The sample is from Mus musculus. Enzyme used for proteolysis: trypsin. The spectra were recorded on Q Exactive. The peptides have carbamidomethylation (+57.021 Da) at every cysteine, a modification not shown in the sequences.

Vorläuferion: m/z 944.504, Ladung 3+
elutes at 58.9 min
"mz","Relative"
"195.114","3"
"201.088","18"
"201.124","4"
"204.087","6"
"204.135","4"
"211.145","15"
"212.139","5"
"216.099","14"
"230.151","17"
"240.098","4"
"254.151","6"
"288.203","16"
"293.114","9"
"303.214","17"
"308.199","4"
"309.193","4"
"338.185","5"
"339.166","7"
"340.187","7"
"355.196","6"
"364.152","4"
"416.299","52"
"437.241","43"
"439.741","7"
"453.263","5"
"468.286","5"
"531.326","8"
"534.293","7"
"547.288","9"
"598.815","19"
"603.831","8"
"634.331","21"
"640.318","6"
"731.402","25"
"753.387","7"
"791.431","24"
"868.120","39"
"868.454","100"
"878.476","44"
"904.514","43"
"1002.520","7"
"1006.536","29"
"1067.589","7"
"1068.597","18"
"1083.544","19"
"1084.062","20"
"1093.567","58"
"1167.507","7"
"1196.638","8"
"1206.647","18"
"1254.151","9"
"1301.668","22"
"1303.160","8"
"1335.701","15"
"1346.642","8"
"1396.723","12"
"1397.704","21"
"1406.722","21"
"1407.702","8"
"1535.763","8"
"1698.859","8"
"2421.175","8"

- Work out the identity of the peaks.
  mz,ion
303.214,y2 +RK
416.299,y3 +I
531.326,y4 +D
731.402,y6 +AE
878.476,y7 +F
439.741,y7^2+
1006.536,y8 +Q
1093.567,y9 +S
547.288,y9^2+
1206.647,y10 +L
603.831,y10^2+
1335.701,y11 +E
1406.722,y12 +A
1535.763,y13 +E
1698.859,y14 +Y
1083.544,y19^2+
1301.668,y23^2+
868.120,y23^3+
230.151,b2 +TK
212.139,b2-18
309.193,b3-18
308.199,int. PPL
340.187,int. PLE
355.196,int. PGTV
364.152,int. YEA
437.241,int. PPLE
534.293,int. PPLEP
868.454,y23^3+ iso1

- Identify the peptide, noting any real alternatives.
  TKPPLEPGTVLYEAELSQFAEDIRK 99%